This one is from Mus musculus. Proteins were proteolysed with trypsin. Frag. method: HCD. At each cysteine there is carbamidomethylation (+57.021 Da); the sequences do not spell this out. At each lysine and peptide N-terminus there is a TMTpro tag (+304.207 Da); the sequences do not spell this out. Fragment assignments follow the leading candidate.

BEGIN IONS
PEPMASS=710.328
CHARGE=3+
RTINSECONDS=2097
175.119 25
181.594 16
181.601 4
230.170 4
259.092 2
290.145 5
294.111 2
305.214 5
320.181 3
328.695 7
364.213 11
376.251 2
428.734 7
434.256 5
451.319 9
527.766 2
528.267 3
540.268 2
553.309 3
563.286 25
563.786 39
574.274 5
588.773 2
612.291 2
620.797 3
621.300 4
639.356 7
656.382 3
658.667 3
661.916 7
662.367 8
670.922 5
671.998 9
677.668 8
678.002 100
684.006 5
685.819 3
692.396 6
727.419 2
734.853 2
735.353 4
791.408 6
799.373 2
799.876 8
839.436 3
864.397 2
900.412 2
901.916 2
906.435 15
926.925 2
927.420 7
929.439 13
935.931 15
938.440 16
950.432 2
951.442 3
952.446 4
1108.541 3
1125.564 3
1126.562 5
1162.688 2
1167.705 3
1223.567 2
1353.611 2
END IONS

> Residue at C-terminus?
Residue: arginine (R).

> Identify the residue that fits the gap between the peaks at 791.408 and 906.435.
The gap is 115.027, which matches aspartate (D), residue mass 115.027.

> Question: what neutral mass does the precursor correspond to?
2127.962 Da, from (m/z − 1.00728) × 3.

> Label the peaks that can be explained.
ion	m/z
y1 +R	175.119
y2 +D	290.145
y5 +PLR	656.382
y5²⁺	328.695
y6 +A	727.419
y6²⁺	364.213
y7²⁺ +E	428.734
b1 +E	434.256
b3 +EV	662.367
b4 +E	791.408
b5 +D	906.435
y5-NH3	639.356
y5-NH3²⁺	320.181
y7-NH3	839.436
y9-H3PO4²⁺	527.766
y10-H3PO4	1125.564
y10-H3PO4²⁺	563.286
y11-H3PO4²⁺	620.797
y13-H3PO4²⁺	734.853
y14-H3PO4²⁺	799.373
p-H3PO4³⁺	677.668
tag ion	305.214
y9-H3PO4²⁺ 13C	528.267
y11-H3PO4²⁺ 13C	621.300
y13-H3PO4²⁺ 13C	735.353

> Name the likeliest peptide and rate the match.
EEVEDAS(+79.97)EEAPLRDR
Probability: 99%

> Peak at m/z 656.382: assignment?
m/z 656.382, ion y5, the last 5 residues (PLRDR), charge 1+.

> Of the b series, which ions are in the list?
b1, b3, b4 and b5.

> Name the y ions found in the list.
y1, y2, y5, y6 and y7.